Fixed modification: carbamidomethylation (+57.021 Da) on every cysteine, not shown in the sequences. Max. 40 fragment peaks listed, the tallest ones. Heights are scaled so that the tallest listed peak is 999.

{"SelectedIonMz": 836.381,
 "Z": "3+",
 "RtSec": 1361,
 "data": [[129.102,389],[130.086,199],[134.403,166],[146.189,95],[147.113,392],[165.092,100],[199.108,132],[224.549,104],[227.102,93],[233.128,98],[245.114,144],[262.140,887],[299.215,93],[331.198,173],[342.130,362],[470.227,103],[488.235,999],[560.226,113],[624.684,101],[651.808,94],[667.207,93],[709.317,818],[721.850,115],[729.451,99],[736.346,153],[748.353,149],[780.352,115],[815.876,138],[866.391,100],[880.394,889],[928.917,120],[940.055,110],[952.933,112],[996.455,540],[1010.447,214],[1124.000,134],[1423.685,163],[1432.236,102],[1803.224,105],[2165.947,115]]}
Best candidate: DSGEVSSREGRAADAAAEPYPEDK, probability 90%
Formula: C102H159N31O43 | Monoisotopic mass: 2506.1208 Da | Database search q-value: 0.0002
Peak labels: 147.113 is y1+; 262.140 is y2+; 488.235 is y4+; 748.353 is y6+; 651.808 is b13++; 709.317 is b14++; 780.352 is b16++; 815.876 is b17++; 880.394 is b18++; 928.917 is b19++; 1010.447 is b20++; 129.102 is y1-H2O+; 130.086 is y1-NH3+; 245.114 is y2-NH3+; 470.227 is y4-H2O+; 199.108 is EP-CO internal; 227.102 is EP internal; 342.130 is PED internal

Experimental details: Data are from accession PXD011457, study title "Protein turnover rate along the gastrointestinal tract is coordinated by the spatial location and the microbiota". organism=Mus musculus. Epithelial cells were lysed in boiling SDS buffer, digested with LysC by FASP and fractionated by SAX into pH fractions. Mucus samples were prepared by FASP with guanidinium chloride. Analysis was by nanoLC-MS/MS on a Q Exactive. Experimental condition: fraction: SAX fraction pH 3. The fragments were produced by HCD.